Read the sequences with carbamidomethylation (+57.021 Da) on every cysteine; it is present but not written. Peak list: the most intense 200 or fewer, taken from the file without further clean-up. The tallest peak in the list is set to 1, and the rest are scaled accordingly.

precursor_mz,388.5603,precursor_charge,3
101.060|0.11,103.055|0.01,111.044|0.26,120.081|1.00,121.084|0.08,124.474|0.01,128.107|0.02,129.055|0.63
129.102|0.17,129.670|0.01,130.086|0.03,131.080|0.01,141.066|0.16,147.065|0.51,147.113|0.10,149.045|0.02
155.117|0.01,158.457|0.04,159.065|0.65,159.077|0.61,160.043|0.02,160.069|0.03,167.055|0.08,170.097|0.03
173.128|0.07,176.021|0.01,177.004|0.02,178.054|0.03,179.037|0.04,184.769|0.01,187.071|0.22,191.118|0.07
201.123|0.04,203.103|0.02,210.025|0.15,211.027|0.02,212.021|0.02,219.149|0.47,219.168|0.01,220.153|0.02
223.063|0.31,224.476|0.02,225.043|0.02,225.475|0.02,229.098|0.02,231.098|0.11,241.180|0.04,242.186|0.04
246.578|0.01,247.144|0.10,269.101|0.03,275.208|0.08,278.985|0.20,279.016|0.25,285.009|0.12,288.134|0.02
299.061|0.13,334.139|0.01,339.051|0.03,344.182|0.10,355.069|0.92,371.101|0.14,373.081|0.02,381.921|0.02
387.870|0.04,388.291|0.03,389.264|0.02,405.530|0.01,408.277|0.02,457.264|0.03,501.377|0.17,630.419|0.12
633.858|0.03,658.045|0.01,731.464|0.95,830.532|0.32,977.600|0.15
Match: DAFVTELLKK
Match probability: 99%
Lower-ranked matches: none in contention
Elemental formula: C54H90N12O16
Monoisotopic mass: 1162.6598 Da
Precursor mass error: -0.6 ppm
Share of listed intensity explained: 39%
Bond coverage: 7 of 9
Protein match: Periplasmic beta-glucosidase (bglX, P33363)
Protein positions: 35-44
Order taken from the database: D1-A2
Fragment matches:
120.08 → F immonium
731.46 → y6
159.08 → a2
830.53 → y7
187.07 → b2
501.38 → y4
129.10 → y1-H2O
977.60 → y8
630.42 → y5
344.18 → internal-TEL
147.11 → y1
275.21 → y2
121.08 → F immonium 13C
457.26 → internal-TELL
130.09 → y1-NH3
334.14 → b3

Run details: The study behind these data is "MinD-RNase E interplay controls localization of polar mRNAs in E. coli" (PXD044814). This sample is of Escherichia coli origin. Sample details: strain: chi1488 (minicell-producing); material: minicells (cell poles); extract: anti-GFP pull-down of MS2-GFP-bound RNA, on-bead tryptic digest. Digestion was done with trypsin. The spectra were recorded on Q Exactive Plus. Peaks come from MaxQuant's processed lists, in which most multiply charged fragments are given as 1+.